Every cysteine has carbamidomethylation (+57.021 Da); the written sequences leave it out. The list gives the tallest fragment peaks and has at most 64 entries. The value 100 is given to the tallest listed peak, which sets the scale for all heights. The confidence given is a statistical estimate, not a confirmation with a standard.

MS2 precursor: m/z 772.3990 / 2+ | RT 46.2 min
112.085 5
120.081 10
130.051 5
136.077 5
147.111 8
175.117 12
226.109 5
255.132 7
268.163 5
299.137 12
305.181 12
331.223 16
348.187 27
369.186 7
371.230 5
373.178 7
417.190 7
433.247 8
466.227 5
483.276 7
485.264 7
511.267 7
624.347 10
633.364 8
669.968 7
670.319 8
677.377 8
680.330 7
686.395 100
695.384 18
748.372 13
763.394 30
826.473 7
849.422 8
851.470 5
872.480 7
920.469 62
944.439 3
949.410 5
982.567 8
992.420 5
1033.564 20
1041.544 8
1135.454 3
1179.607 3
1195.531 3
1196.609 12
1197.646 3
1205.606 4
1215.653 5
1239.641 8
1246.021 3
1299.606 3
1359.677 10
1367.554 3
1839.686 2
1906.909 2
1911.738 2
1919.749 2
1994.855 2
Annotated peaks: 147.11 (y1), 305.18 (y3), 433.25 (y4), 633.36 (y6), 748.37 (y7), 849.42 (y8), 920.47 (y9), 1033.56 (y10), 1196.61 (y11), 1359.68 (y12), 348.19 (b3), 624.35 (b5), 695.38 (b6), 1239.64 (b11), 1179.61 (y11-NH3), 677.38 (b6-H2O), 763.39 (prec-H2O^2), 136.08 (imm Y)
Candidate: AIYYIATDSLQSAK
Confidence in the match: 0.90
Monoisotopic mass: 1542.7930 Da | Precursor mass error: -6.2 ppm | Matched intensity: 45% | Cleavages seen: 10 of 13 | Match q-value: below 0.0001 | Stretches of unproven order: A1-I2, S9-L10, S12-A13

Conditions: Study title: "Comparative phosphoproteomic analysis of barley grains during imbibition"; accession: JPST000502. Sample details: organism: Hordeum vulgare; strain: Golden Promise; material: embryo; extract: phosphopeptide enrichment (HAMMOC, titania). The proteins were cleaved with trypsin. Spectrometer: TripleTOF 5600.